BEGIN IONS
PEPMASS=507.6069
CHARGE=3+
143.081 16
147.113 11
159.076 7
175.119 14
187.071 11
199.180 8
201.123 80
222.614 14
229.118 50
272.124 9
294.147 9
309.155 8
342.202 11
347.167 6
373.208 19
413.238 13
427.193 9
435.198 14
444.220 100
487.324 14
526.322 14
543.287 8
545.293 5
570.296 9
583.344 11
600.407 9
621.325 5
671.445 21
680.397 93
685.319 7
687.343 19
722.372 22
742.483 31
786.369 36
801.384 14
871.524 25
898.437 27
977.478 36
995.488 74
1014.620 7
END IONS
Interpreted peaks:
* 175.12 = y1
* 201.12 = a2
* 222.61 = y4^2+
* 229.12 = b2
* 309.16 = int. PPN
* 342.20 = b3
* 347.17 = y3
* 427.19 = y4-NH3
* 444.22 = y4
* 526.32 = b5
* 543.29 = y5
* 687.34 = y7
* 801.38 = y8
* 898.44 = y9
* 977.48 = y10-H2O
* 995.49 = y10
Sequence: VEILAPPNGSVPGDR - very strong
Formula: C66H109N19O22
Precursor mass error: -0.4 ppm
Share of listed intensity explained: 54%
From protein: Aminoacyl tRNA synthase complex-interacting multifunctional protein 1 (Aimp1, P31230)
Protein's organism: Mus musculus
Stretches of unproven order: V1-E2, L4-A5, G9-S10, G13-D14

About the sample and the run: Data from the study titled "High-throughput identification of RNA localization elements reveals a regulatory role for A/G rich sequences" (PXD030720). This sample is of Mus musculus origin. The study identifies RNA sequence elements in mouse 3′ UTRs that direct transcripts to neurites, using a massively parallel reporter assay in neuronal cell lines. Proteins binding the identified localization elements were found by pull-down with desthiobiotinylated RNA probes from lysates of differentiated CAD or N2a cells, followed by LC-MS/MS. Experimental condition: material: RNA pull-down eluate from differentiated neuronal cell lysate; extract: desthiobiotinylated RNA affinity purification. Enzyme: trypsin. MS instrument: Q Exactive HF. Fragments with a clear isotope pattern were recalculated as singly charged ions.